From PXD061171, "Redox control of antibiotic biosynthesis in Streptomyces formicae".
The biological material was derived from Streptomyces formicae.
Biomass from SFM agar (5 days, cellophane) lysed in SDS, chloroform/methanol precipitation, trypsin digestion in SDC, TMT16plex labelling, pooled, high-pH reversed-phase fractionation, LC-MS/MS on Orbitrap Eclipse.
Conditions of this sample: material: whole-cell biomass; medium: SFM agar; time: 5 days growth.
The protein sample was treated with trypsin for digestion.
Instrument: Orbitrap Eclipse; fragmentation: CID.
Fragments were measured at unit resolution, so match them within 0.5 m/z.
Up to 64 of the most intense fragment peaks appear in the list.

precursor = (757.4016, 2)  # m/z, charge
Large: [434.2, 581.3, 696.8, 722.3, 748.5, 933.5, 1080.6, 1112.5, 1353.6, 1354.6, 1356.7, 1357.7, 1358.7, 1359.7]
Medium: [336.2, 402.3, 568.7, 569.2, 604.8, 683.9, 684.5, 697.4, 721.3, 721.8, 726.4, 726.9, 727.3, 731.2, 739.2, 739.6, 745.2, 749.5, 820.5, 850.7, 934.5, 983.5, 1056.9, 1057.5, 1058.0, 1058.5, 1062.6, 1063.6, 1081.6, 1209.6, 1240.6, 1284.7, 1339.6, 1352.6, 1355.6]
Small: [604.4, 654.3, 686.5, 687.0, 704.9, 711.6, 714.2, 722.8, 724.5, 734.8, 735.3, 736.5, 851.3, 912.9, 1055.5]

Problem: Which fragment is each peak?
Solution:
402.3  y3 +QVR
933.5  y8
1080.6  y9 +F
434.2  b1 +[+304.2071]-E
581.3  b2 +F
820.5  b5 +PAA
983.5  b6 +Y
1112.5  b7 +E
1240.6  b8 +Q
1339.6  b9 +V
1062.6  y9-H2O
1063.6  y9-NH3
721.3  a4
748.5  precursor-H2O^2
934.5  y8 iso1
1081.6  y9 iso1

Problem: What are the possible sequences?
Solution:
1. [+304.2071]-EFPAAYEQVR, probability 99%

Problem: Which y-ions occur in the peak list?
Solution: y3, y8 and y9.